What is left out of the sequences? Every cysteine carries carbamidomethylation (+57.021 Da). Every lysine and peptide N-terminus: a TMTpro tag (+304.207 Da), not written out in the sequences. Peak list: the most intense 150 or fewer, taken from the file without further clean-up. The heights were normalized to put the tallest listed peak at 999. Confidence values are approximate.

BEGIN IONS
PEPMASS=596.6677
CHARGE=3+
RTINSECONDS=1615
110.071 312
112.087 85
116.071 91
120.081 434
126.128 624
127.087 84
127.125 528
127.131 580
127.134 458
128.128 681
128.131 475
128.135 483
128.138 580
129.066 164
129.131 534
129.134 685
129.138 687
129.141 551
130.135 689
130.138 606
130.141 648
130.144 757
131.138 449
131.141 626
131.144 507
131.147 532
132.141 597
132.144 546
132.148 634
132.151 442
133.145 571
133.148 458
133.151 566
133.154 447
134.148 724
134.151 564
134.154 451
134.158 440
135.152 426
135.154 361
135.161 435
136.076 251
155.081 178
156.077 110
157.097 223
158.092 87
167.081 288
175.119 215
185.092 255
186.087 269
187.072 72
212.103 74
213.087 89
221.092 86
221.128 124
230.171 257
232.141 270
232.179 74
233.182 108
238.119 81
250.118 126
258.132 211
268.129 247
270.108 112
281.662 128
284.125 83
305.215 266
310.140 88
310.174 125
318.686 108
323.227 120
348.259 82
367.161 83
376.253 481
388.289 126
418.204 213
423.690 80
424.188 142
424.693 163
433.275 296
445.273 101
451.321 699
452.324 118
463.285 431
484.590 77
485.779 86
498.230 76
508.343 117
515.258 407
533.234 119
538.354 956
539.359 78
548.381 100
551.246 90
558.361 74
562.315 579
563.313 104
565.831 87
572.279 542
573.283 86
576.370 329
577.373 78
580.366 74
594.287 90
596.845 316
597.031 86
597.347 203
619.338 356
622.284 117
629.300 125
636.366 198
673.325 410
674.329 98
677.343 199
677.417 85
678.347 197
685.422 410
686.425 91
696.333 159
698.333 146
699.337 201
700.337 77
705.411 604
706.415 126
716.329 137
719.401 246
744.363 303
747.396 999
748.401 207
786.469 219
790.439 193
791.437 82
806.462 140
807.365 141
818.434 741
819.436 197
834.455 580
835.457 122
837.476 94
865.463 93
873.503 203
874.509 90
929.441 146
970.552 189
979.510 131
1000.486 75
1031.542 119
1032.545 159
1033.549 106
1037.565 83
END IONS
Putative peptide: AGEGQAPSTFSK 99%
Modified residues: only the fixed ones | Molecular formula: C66[13C]14H128N16[15N]4O25 | Calculated mass: 1786.9711 Da | Precursor error: +5.7 ppm | Share of listed intensity explained: 65% | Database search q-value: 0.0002 | Stretches of unproven order: none
Marked peaks:
mz,ion
120.08,imm F
126.13,reporter ion
127.13,reporter ion
127.13,reporter ion
127.13,reporter ion
128.13,reporter ion
128.13,reporter ion
128.14,reporter ion
128.14,reporter ion
129.13,reporter ion
129.13,reporter ion
129.14,reporter ion
129.14,reporter ion
130.14,reporter ion
130.14,reporter ion
130.14,reporter ion
130.14,reporter ion
131.14,reporter ion
131.14,reporter ion
131.14,reporter ion
131.15,reporter ion
132.14,reporter ion
132.14,reporter ion
132.15,reporter ion
132.15,reporter ion
133.15,reporter ion
133.15,reporter ion
133.15,reporter ion
133.15,reporter ion
134.15,reporter ion
134.15,reporter ion
134.15,reporter ion
134.16,reporter ion
135.15,reporter ion
135.15,reporter ion
135.16,reporter ion
305.22,tag ion
348.26,a_1
376.25,b_1
433.28,b_2
451.32,y_1
452.32,y_1 iso1
485.78,y_6^2+
538.35,y_2
539.36,y_2 iso1
562.32,b_3
619.34,b_4
685.42,y_3
686.43,y_3 iso1
719.40,a_5
747.40,b_5
748.40,b_5 iso1
786.47,y_4
790.44,a_6
791.44,a_6 iso1
818.43,b_6
819.44,b_6 iso1
873.50,y_5
874.51,y_5 iso1
970.55,y_6

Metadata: The sample was taken from Homo sapiens. Conditions of this sample: material: cells. Proteins were digested with trypsin. Fragmentation technique: HCD.